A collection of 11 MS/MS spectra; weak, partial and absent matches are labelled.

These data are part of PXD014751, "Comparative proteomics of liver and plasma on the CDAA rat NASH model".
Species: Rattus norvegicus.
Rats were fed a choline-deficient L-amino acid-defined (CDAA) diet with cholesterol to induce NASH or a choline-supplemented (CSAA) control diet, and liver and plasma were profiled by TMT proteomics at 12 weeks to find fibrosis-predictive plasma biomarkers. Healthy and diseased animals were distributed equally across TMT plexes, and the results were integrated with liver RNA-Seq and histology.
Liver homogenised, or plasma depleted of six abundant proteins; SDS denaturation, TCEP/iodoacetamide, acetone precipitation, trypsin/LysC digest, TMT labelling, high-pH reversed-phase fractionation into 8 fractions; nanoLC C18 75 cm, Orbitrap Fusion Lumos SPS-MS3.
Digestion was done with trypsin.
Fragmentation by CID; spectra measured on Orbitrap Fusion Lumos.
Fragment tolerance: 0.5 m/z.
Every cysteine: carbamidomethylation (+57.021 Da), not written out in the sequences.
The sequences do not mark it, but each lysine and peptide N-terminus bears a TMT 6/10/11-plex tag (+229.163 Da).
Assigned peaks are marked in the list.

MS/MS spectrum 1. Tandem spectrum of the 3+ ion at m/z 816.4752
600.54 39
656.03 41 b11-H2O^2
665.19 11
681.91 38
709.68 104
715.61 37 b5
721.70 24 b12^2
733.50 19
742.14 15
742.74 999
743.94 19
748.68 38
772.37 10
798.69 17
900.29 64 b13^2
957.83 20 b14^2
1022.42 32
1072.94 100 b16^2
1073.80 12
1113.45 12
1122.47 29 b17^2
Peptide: GTTLIINLSSVLKDETVW
Confidence in the match: 75%
Could also be: other 25%

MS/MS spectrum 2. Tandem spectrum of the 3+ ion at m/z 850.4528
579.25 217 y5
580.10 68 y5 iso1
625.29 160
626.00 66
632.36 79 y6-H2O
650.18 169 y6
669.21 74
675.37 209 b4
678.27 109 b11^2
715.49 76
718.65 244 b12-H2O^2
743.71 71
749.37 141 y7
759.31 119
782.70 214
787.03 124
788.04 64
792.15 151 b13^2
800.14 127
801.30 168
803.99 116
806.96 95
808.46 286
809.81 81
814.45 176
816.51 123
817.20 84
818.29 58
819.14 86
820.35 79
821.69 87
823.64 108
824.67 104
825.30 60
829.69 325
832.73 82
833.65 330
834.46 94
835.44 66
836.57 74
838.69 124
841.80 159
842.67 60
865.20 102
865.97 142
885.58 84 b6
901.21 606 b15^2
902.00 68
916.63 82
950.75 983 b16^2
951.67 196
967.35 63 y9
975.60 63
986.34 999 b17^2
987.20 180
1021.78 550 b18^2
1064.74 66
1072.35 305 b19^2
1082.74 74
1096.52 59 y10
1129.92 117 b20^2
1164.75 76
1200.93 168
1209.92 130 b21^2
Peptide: AQFVPLPVSVSVEFAVAATDCI
Confidence in the match: 90%
Could also be: none found
From protein: Alpha-2-HS-glycoprotein (AHSG, P12763)

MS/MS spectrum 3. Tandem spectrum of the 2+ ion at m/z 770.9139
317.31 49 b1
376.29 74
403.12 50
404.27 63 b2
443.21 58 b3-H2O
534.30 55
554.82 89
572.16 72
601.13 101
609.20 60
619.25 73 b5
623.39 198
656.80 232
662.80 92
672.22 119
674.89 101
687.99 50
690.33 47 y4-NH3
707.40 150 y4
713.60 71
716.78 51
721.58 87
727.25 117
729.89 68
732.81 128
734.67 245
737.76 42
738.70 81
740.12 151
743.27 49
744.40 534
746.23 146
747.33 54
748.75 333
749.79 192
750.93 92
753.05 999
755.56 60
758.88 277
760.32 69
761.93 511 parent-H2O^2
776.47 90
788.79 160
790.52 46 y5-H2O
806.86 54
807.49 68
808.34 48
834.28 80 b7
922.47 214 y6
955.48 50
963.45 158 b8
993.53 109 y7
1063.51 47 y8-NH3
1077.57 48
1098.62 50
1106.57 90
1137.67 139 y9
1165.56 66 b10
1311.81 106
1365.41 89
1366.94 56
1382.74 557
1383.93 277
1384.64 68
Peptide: SSGSANTETTK
Confidence in the match: 99%
Could also be: none found
From protein: Non-selective voltage-gated ion channel VDAC1 (Vdac1, Q9Z2L0)

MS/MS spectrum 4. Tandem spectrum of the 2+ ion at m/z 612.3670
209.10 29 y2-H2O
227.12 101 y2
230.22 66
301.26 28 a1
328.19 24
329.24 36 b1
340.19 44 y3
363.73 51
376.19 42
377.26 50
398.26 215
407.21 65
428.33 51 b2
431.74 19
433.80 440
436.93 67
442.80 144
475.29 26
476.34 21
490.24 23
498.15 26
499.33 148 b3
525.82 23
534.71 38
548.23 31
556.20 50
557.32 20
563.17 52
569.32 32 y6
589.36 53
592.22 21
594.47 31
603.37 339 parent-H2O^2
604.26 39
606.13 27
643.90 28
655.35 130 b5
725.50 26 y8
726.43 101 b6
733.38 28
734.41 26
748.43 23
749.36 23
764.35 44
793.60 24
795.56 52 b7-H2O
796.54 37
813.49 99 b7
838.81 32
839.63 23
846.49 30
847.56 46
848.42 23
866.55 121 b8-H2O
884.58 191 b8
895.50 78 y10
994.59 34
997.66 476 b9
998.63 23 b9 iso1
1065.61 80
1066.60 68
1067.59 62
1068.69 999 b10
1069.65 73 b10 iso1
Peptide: VVAGVASALAH
Confidence in the match: 99%
Could also be: none found

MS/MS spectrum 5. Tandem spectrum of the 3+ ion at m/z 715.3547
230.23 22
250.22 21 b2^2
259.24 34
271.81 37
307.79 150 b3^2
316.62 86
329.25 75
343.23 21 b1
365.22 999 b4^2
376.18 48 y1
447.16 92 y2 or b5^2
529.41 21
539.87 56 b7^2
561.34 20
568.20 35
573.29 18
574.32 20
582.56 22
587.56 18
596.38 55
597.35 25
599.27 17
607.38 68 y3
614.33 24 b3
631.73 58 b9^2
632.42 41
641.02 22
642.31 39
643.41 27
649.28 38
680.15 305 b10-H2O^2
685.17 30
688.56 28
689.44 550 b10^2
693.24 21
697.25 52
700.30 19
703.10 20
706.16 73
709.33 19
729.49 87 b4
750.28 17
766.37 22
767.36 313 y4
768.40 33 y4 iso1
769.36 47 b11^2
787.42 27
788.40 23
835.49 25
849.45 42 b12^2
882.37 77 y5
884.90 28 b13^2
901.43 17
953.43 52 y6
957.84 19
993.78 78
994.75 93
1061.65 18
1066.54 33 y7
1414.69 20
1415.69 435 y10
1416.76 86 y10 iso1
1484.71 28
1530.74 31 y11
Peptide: LRDN[Deamidated]YGELADCCAK
Confidence in the match: 99%
Could also be: none found
From protein: Albumin (Alb, P02770)

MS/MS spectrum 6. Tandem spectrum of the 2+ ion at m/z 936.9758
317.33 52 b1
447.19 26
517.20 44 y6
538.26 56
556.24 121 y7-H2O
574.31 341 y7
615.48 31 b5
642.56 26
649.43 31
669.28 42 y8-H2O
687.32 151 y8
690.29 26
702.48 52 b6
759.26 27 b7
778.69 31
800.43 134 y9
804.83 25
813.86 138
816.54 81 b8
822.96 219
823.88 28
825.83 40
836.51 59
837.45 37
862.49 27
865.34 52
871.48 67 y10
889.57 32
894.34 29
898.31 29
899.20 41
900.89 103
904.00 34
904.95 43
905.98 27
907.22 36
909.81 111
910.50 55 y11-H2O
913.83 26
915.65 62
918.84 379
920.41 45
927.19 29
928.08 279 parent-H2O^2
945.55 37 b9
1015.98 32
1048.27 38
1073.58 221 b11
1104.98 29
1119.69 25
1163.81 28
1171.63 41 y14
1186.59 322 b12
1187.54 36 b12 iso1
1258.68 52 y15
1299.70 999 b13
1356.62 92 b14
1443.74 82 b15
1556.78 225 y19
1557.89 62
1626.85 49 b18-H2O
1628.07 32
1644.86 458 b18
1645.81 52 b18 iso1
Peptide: SPGGSSGGEGALIGSGGSPL
Confidence in the match: 99%
Could also be: none found
From protein: Fatty-acid amide hydrolase 1 (Faah, P97612)

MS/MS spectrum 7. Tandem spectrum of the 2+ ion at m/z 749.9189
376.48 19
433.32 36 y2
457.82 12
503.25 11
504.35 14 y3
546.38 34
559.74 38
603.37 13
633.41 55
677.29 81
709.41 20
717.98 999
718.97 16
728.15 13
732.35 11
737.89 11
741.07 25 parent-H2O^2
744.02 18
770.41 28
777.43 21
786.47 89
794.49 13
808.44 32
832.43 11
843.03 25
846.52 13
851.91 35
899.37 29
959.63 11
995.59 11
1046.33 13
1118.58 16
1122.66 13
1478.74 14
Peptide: M[Oxidation]YLNEVAGK
Confidence in the match: 90%
Could also be: none found
From protein: Argininosuccinate synthase (Ass1, P09034)

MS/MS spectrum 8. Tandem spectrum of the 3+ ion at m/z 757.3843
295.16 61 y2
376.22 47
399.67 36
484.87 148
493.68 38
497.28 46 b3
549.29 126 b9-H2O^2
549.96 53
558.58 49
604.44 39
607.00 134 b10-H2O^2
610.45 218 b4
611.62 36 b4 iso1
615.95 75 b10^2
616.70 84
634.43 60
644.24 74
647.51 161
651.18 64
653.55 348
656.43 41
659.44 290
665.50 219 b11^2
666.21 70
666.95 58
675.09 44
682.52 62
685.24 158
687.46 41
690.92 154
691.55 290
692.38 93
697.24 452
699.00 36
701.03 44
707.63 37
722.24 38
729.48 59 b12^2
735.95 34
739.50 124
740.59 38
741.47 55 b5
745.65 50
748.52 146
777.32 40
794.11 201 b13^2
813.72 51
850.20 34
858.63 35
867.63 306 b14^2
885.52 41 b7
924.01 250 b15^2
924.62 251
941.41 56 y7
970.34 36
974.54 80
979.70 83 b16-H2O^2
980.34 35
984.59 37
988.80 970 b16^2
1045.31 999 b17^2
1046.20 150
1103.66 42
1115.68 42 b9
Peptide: APVIMGSTEDVQEFLEIY
Confidence in the match: 90%
Could also be: none found
From protein: Fructose-1,6-bisphosphatase 1 (Fbp1, P19112)

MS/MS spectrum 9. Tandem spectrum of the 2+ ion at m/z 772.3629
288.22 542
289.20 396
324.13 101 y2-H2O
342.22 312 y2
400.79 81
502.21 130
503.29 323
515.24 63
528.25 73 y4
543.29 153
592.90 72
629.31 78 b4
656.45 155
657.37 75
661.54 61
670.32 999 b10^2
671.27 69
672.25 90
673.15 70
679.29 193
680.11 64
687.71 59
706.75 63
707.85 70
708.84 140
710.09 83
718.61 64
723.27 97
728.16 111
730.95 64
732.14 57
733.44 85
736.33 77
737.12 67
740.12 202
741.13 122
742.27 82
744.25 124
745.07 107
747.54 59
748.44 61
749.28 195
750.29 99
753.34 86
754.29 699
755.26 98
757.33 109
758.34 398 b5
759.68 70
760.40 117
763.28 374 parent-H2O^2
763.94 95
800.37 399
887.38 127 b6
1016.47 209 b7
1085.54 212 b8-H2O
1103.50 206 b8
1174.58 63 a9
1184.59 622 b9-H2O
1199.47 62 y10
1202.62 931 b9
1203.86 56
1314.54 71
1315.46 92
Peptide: DAVNEEESVHW
Confidence in the match: 99%
Could also be: none found

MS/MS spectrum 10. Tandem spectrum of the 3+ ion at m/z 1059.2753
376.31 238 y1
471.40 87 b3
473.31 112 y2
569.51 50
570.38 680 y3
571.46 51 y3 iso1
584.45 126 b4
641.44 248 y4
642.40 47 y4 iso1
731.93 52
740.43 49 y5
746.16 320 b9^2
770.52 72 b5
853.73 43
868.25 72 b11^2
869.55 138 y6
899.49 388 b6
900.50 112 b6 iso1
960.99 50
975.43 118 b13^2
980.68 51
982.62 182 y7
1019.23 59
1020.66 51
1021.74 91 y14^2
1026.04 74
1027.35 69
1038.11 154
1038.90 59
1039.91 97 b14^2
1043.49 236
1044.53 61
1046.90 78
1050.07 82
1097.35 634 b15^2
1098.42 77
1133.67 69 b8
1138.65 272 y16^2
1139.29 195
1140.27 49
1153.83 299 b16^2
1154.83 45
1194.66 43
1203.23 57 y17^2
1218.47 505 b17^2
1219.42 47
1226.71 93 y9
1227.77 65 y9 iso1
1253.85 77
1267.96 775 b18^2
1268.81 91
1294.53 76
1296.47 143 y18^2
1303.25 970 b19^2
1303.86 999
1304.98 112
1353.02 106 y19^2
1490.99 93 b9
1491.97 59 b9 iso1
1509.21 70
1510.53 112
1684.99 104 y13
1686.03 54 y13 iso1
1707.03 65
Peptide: AAVLWEPHKPFTIEDIEVAPPK isolated at M+1
Confidence in the match: 99%
Could also be: none found

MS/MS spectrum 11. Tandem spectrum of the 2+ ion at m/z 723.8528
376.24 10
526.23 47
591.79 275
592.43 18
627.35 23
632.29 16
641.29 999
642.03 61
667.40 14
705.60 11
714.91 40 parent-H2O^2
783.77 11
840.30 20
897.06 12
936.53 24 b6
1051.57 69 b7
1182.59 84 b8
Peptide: YDVDTLDMVF
Confidence in the match: 90%
Could also be: none found
From protein: Catechol O-methyltransferase (Comt, P22734)